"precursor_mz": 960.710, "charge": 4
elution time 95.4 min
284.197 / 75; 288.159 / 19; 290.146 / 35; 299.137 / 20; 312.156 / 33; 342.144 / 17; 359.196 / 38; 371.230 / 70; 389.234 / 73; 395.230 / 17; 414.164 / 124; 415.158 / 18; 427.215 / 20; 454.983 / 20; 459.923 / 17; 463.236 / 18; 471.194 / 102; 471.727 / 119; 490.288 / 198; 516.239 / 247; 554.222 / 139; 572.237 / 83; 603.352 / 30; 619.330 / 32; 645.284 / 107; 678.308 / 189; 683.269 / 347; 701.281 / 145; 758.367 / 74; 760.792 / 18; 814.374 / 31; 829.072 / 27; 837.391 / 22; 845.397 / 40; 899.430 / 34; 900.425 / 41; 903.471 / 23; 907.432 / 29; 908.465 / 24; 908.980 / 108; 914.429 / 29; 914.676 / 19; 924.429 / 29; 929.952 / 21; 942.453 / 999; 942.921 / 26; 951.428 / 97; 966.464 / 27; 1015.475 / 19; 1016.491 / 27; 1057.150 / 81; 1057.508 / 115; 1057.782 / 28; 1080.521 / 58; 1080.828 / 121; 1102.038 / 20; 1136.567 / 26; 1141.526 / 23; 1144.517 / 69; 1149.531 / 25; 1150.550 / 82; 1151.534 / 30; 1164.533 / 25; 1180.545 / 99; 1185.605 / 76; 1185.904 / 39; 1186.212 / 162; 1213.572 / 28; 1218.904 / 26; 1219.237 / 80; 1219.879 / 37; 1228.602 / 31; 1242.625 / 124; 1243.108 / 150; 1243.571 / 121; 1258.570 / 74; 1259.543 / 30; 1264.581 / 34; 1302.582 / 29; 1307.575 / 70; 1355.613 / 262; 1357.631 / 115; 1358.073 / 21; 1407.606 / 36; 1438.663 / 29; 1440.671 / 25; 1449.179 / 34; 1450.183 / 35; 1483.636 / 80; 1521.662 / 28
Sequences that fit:
* IAVSTQAWNQHSGVVRPDGHSQGAPNSDPSLEPEDR with an M+1 precursor, more likely than not
* IAVSTQAWN(+0.98)QHSGVVRPDGHSQGAPNSDPSLEPEDR, less likely
* IAVSTQ(+0.98)AWNQHSGVVRPDGHSQGAPNSDPSLEPEDR, less likely
* IAVSTQAWNQ(+0.98)HSGVVRPDGHSQGAPNSDPSLEPEDR, less likely
Species: Homo sapiens | Precursor neutral mass: 3838.811 Da (M+1 peak)
Fragment ions for the first candidate:
- 284.197: b3
- 290.146: y2
- 299.137: internal PNS
- 359.196: internal AVST
- 371.230: b4
- 414.164: internal PNSD
- 471.727: y8++
- 516.239: y4
- 645.284: y5
- 678.308: y12++
- 758.367: y6
- 845.397: y7
- 914.429: y34++++
- 914.676: y34++++ isotope
- 924.429: y8-H2O
- 942.453: y8
- 966.464: b28+++
- 1144.517: y10
- 1180.545: y22++
- 1218.904: y34+++
- 1219.237: y34+++ isotope
- 1242.625: b24++
- 1258.570: y11
- 1355.613: y12
- 1440.671: b28-NH3++
- 1449.179: b28++

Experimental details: Taxonomy: Homo sapiens. Protease used: trypsin. How were the ions fragmented? By HCD.